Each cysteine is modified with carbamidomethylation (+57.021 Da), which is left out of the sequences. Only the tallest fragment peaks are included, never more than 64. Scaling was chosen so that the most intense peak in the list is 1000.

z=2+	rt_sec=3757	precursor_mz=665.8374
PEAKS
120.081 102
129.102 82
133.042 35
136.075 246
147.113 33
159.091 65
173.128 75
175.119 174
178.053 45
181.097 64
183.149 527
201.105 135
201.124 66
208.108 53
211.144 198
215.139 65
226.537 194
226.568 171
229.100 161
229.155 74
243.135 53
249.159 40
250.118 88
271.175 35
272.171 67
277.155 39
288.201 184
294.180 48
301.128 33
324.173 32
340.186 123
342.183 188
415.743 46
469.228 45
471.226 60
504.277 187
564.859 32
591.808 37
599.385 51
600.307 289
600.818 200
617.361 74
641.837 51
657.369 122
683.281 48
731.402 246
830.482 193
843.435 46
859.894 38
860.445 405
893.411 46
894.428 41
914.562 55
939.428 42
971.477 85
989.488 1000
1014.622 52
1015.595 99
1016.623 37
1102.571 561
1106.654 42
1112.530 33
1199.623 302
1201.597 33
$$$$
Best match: MPIEENISELR (prob. 50%) / MPLEENISELR (prob. 50%)
Leucine and isoleucine cannot be told apart here.
Observed mass: 1329.660 Da
Fragment matches, taking the likeliest candidate: 989.488 (y(8)); 1102.571 (y(9)); 183.149 (int. PI-28); 860.445 (y(7)); 1199.623 (y(10)); 731.402 (y(6)); 211.144 (int. PI); 342.183 (b(3)); 504.277 (y(4)); 288.201 (y(2)); 175.119 (y(1)); 229.100 (b(2)); 201.105 (a(2)); 340.186 (int. PIE); 971.477 (y(8)-18); 173.128 (int. IS-28); 617.361 (y(5)); 201.124 (int. IS); 215.139 (int. IE-28); 471.226 (b(4)); 243.135 (int. IE); 469.228 (int. PIEE); 591.808 (y(10)-17^2); 271.175 (y(2)-17); 324.173 (b(3)-18)

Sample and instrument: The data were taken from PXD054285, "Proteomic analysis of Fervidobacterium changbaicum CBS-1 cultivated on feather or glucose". The origin of the sample is Fervidobacterium changbaicum. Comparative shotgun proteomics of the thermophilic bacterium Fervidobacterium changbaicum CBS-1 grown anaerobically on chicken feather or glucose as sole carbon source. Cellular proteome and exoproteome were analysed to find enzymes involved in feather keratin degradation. Experimental condition: strain: CBS-1; genome: CP026721. Proteins were digested with trypsin. Recorded on Orbitrap Exploris 480.